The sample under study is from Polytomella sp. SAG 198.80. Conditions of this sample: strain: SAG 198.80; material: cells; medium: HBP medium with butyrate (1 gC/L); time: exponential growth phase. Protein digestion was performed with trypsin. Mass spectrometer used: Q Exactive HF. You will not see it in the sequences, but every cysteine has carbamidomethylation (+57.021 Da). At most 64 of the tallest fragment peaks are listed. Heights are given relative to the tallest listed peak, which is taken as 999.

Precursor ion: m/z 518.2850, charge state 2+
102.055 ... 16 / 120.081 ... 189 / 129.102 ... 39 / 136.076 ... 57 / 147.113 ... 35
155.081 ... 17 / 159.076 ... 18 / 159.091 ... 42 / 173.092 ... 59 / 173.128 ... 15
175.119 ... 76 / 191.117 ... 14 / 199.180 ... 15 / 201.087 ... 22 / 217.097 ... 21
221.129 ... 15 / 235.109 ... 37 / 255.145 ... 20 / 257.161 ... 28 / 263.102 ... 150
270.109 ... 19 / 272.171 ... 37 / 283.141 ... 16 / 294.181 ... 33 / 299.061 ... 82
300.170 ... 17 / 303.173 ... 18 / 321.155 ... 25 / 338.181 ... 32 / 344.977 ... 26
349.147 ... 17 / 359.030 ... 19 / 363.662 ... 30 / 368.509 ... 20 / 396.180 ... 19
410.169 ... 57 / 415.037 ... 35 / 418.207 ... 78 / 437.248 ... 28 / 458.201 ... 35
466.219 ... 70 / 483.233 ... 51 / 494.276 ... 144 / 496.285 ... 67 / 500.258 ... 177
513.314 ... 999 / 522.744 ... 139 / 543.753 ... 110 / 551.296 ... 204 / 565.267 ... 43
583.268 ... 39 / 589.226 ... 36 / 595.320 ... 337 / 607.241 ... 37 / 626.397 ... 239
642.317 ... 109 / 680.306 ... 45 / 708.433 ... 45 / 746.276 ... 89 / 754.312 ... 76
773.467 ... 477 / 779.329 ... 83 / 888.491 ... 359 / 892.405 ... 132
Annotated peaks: y1 +R (175.119), y2 +Q (303.173), y4 +PL (513.314), y4++ (257.161), y5 +L (626.397), y6 +F (773.467), y7 +D (888.491), b2 +FD (263.102), b3 +F (410.169), y4-NH3 (496.285), a2 (235.109), Imm-F (120.081)
First choice: FDFLPLQR
ID confidence: confident
Other contenders: none
Formula: C50H74N12O12 | Matched intensity: 48% | Backbone bonds with an ion: 6 of 7 | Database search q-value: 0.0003 | Neutral mass: 1034.555 Da